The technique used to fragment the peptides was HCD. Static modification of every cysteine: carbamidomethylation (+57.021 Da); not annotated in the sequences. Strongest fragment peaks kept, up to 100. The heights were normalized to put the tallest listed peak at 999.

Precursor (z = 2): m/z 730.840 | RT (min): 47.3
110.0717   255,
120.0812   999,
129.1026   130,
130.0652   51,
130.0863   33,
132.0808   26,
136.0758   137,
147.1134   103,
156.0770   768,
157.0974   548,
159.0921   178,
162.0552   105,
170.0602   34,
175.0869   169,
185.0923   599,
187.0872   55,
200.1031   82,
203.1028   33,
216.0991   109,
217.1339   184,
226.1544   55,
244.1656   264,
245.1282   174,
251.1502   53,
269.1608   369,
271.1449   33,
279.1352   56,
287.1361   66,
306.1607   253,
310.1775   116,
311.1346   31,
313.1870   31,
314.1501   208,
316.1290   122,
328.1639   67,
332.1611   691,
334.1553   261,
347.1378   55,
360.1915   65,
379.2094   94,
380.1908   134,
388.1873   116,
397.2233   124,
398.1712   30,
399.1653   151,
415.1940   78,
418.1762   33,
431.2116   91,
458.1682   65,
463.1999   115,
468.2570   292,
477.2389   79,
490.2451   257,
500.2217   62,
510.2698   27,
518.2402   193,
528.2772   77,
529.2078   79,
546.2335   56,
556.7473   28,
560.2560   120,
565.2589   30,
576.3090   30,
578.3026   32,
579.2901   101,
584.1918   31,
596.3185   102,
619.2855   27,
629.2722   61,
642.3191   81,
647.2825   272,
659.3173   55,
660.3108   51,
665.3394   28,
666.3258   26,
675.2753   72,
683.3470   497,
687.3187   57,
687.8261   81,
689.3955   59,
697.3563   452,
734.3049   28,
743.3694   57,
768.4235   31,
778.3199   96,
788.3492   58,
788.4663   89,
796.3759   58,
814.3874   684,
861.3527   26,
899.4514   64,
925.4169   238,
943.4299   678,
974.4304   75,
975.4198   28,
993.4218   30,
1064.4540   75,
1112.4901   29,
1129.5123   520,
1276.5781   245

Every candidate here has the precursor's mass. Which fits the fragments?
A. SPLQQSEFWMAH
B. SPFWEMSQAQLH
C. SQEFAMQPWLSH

B; SPFWEMSQAQLH.

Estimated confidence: secure, 99%
Explained peaks: 156.0770 (y1) | 269.1608 (y2) | 397.2233 (y3) | 468.2570 (y4) | 596.3185 (y5) | 683.3470 (y6) | 814.3874 (y7) | 943.4299 (y8) | 1129.5123 (y9) | 565.2589 (y9++) | 1276.5781 (y10) | 687.3187 (y11++) | 185.0923 (b2) | 332.1611 (b3) | 518.2402 (b4) | 647.2825 (b5) | 778.3199 (b6) | 993.4218 (b8) | 1064.4540 (b9) | 251.1502 (y2-H2O) | 379.2094 (y3-H2O) | 380.1908 (y3-NH3) | 579.2901 (y5-NH3) | 665.3394 (y6-H2O) | 666.3258 (y6-NH3) | 796.3759 (y7-H2O) | 925.4169 (y8-H2O) | 1112.4901 (y9-NH3) | 556.7473 (y9-NH3++) | 314.1501 (b3-H2O) | 629.2722 (b5-H2O) | 157.0974 (a2) | 490.2451 (a4) | 619.2855 (a5) | 200.1031 (internal QA) | 216.0991 (internal SQ) | 217.1339 (internal PF-CO) | 245.1282 (internal PF) | 287.1361 (internal SQA) | 306.1607 (internal FW-CO) | 313.1870 (internal AQL) | 316.1290 (internal WE) | 328.1639 (internal QAQ) | 334.1553 (internal FW) | 347.1378 (internal MSQ) | 415.1940 (internal SQAQ) | 418.1762 (internal MSQA) | 431.2116 (internal PFW) | 463.1999 (internal FWE) | 110.0717 (Imm-H) | 120.0812 (Imm-F) | 159.0921 (Imm-W) | 687.8261 (y11++ iso1)